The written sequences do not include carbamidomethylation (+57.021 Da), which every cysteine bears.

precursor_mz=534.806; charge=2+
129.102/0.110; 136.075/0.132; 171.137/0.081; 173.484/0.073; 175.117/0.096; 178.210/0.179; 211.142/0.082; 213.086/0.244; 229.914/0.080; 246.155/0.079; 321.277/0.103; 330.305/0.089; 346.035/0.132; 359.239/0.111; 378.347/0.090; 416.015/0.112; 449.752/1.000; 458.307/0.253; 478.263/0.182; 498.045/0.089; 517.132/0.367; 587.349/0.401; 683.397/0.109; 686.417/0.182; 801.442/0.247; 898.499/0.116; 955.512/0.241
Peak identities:
y1 +R: 175.117
y2 +A: 246.155
y3 +L: 359.239
y4 +V: 458.307
y5 +E: 587.349
y6 +V: 686.417
y7 +D: 801.442
y8 +P: 898.499
y8^2: 449.752
y9 +G: 955.512
y9^2: 478.263
internal PD: 213.086
Possible identities:
* IGPDVEVLAR - high
Explained intensity: 63% | Bond coverage: 9 of 9 | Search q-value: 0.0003 | From protein: Pyridoxal 5'-phosphate synthase subunit PdxT (pdxT, A0QWH0) | Residues: 148-157 | Organism: Mycolicibacterium smegmatis | Order not shown by the fragments: none

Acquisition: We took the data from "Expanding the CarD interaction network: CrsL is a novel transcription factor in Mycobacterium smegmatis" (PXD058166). In terms of species, the sample is from Mycolicibacterium smegmatis. Anti-FLAG M2 resin immunoprecipitation from lysates, elution with 3x FLAG peptide, tryptic digestion; nanoLC on Acclaim PepMap100 50 cm column coupled to Orbitrap Fusion Lumos, label-free. Experimental condition: material: cells; genotype: wild type (untagged); time: stationary phase (24 h); medium: Middlebrook 7H9 with 0.2% glycerol and 0.05% Tween 80; extract: anti-FLAG immunoprecipitation eluate. Digestion enzyme: trypsin. MS2 spectra: HCD, acquired on Orbitrap Fusion Lumos.